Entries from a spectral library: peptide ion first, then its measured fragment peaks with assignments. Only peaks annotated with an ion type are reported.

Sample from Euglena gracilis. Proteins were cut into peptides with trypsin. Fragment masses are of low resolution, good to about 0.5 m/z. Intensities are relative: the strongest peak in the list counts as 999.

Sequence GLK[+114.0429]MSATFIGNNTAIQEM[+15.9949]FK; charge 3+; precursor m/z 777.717
441.19	244	y3
526.26	187	b4-H2O
544.26	267	b4
617.77	156	b11 2+
665.78	999	b12-H2O 2+
691.32	229	y12 2+
698.29	837	y5
699.30	384	y5 isotope
702.34	342	b6
725.34	283	b13 2+
771.88	281	precursor-H2O 3+
803.40	385	b7
811.39	462	y6
812.38	272	y6 isotope
851.08	164	y15 2+
882.42	774	y7
883.42	159	y7 isotope
950.46	682	b8
1063.56	162	b9
1251.58	173	y11-NH3
1268.61	203	y11
1330.61	575	b12-H2O
1331.61	180	b12-H2O isotope
Reliability: 99%

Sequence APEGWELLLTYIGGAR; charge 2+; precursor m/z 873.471
473.25	238	y5
513.22	510	a5
541.22	899	b5
636.32	516	y6
642.26	199	a6
670.27	496	b6
737.38	728	y7
783.35	454	b7
784.35	270	b7 isotope
789.46	224	y14 2+
838.43	350	y15 2+
850.46	999	y8
851.46	633	y8 isotope
896.44	214	b8
963.54	771	y9
964.54	281	y9 isotope
1009.48	208	b9
1076.64	336	y10
1077.63	253	y10 isotope
1205.68	272	y11
1206.68	231	y11 isotope
Reliability: 99%